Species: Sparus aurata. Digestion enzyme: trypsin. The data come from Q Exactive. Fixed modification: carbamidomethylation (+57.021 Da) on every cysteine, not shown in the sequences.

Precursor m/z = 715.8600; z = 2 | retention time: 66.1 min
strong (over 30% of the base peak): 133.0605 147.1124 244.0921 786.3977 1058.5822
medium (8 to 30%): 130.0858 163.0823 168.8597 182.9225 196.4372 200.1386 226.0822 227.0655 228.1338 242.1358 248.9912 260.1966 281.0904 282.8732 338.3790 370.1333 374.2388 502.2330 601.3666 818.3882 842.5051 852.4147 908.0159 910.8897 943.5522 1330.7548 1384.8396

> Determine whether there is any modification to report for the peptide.
No, nothing to report.

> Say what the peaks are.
[(147.11, "y1"), (260.20, "y2"), (374.24, "y3"), (601.37, "y5"), (842.51, "y7"), (943.55, "y8"), (1058.58, "y9"), (244.09, "b2"), (130.09, "y1-NH3"), (226.08, "b2-H2O"), (227.07, "b2-NH3"), (200.14, "internal-NI-CO"), (228.13, "internal-NI")]

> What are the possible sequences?
DQEDTLQNINIK (0.99)

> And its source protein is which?
Envoplakin-like (LOC115575925, A0A671U1Y1), residues 1535 to 1546.

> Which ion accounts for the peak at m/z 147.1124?
The peak at m/z 147.1124 belongs to y1, i.e. the last residue (K), charge 1+.

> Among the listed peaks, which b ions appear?
b2.

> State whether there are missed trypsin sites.
Zero missed sites.